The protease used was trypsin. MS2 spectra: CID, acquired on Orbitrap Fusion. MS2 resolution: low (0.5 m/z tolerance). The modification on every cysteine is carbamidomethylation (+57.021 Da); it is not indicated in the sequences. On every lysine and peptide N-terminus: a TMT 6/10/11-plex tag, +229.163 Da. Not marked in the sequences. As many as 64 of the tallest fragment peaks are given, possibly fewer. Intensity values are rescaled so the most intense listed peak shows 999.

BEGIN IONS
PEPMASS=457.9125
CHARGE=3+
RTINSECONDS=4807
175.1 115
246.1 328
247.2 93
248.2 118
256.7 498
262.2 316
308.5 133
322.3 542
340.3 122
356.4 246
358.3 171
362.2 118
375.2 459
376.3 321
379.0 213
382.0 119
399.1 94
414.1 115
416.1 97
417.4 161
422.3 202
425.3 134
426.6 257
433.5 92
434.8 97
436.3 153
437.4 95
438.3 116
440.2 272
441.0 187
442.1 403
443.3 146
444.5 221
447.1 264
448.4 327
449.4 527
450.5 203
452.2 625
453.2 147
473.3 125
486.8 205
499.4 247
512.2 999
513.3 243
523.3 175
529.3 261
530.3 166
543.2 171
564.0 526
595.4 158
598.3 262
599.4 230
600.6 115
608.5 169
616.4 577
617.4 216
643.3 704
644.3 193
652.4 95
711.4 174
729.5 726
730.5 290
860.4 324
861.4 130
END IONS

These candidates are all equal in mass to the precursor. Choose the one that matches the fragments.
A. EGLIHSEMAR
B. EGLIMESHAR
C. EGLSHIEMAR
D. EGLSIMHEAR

Candidate D.

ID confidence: high, 99%
What each peak is:
175.1,y_1 +R
246.1,y_2 +A
375.2,y_3 +E
512.2,y_4 +H
256.7,y_4^2+
643.3,y_5 +M
322.3,y_5^2+
379.0,y_6^2+ +I
529.3,b_3 +EGL
616.4,b_4 +S
729.5,b_5 +I
860.4,b_6 +M
499.4,b_7^2+ +H
564.0,b_8^2+ +E
598.3,b_4-H2O
711.4,b_5-H2O
356.4,b_5-H2O^2+
452.2,prec-H2O^3+
513.3,y_4 isotope
617.4,b_4 isotope
644.3,y_5 isotope
730.5,b_5 isotope
861.4,b_6 isotope